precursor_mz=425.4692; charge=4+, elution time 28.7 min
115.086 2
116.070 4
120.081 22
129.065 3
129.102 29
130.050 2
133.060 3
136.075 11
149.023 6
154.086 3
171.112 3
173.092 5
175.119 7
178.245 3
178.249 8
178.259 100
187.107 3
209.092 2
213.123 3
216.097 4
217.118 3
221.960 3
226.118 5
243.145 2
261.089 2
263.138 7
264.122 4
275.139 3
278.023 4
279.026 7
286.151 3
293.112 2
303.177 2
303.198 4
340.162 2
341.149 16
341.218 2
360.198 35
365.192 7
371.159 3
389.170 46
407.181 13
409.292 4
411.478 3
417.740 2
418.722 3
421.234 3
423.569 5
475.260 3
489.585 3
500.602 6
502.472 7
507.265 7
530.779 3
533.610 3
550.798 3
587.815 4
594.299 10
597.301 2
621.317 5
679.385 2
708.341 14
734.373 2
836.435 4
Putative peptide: TNNKYEIKNSFGQR (confidence 99%)
Monoisotopic mass: 1697.8485 Da
Matched intensity: 27%
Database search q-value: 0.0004
Order not shown by the fragments: T1-N2, N3-K4, Y5-E6
Fragment assignments:
- 175.119: y1 +R
- 303.177: y2 +Q
- 360.198: y3 +G
- 507.265: y4 +F
- 594.299: y5 +S
- 708.341: y6 +N
- 836.435: y7 +K
- 418.722: y7^2
- 475.260: y8^2 +I
- 621.317: y10^2 +YE
- 216.097: b2 +TN
- 286.151: y2-NH3
- 530.779: y9-H2O^2
- 120.081: F immonium
- 136.075: Y immonium

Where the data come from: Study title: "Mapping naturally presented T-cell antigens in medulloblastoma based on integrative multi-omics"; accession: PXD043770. The sample analysed here came from Homo sapiens. Sample details: material: brain tumor tissue; clinical group: medulloblastoma; extract: HLA class II immunoprecipitation (Tü39 and L243). The samples were not digested with a protease. Mass spectrometer Orbitrap Fusion Lumos, fragmentation HCD.